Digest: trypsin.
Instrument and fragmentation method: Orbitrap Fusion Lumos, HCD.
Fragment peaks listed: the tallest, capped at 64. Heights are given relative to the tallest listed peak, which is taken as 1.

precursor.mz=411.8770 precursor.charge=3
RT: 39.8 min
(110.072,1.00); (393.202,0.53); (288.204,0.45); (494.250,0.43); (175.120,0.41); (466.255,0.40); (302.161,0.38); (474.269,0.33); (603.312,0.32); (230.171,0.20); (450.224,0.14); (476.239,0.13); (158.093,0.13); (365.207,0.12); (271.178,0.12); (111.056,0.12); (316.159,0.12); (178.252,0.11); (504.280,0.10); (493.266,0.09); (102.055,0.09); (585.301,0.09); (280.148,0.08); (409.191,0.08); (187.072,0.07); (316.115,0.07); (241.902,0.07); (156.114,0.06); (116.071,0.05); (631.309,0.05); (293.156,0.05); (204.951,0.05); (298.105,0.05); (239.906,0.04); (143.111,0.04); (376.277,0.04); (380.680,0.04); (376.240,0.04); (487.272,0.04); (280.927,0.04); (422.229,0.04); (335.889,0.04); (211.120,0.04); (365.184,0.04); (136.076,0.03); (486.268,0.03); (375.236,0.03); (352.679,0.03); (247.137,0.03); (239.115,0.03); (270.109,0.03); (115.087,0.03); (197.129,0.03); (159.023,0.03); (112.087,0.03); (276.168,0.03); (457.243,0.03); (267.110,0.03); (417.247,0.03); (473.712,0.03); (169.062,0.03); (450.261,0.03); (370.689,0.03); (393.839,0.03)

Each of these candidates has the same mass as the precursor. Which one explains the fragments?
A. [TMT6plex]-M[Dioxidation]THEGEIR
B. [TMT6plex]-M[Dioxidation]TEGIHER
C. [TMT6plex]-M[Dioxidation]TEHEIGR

A, [TMT6plex]-M[Dioxidation]THEGEIR.

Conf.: 90%
Annotation:
y1	175.12
y2	288.20
y3	417.25
y4	474.27
y5	603.31
y5²⁺	302.16
y6²⁺	370.69
b1	393.20
b2	494.25
b3	631.31
b3²⁺	316.16
b4²⁺	380.68
b5²⁺	409.19
b6²⁺	473.71
y1-NH3	158.09
y2-NH3	271.18
y4-NH3	457.24
y5-H2O	585.30
y5-H2O²⁺	293.16
b2-H2O	476.24
a1	365.21
a2	466.26
int. EG-H2O	169.06
int. EG	187.07
int. TH-CO	211.12
int. TH	239.12
int. HE	267.11
int. EGE-H2O	298.11
int. EGE	316.12
Imm-E	102.06
Imm-H	110.07
Imm-R-NH3	112.09
tag ion	230.17